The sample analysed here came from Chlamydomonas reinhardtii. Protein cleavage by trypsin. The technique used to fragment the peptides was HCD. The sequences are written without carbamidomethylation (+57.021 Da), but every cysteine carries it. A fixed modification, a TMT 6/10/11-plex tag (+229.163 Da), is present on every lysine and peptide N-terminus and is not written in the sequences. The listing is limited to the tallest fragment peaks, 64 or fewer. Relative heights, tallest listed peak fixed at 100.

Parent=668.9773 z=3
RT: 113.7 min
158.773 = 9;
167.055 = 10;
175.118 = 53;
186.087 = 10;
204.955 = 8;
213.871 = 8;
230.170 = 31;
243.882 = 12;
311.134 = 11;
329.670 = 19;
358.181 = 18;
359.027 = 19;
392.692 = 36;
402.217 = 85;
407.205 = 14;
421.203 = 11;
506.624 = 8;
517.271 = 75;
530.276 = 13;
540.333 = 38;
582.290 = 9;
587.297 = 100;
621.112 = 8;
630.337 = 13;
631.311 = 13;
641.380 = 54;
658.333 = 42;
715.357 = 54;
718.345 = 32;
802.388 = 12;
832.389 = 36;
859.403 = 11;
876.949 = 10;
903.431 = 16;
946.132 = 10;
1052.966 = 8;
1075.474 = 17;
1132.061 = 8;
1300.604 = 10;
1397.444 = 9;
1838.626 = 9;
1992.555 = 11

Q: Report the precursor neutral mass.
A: A neutral mass of 2003.910 Da follows from (m/z − 1.00728) × 3.

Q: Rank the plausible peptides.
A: GN[Deamidated]GAGAGSGAGDANSNPSSAR [98%]

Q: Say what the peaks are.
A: y1+ 175.118, internal AN 186.087, cleaved tag 230.170, b2+ 402.217, y5+ 517.271, b4+ 530.276, b5+ 587.297, a6+ 630.337, y6+ 631.311, b6+ 658.333, b7+ 715.357, y7+ 718.345, b8+ 802.388, y8+ 832.389, b9+ 859.403, y9+ 903.431, y11+ 1075.474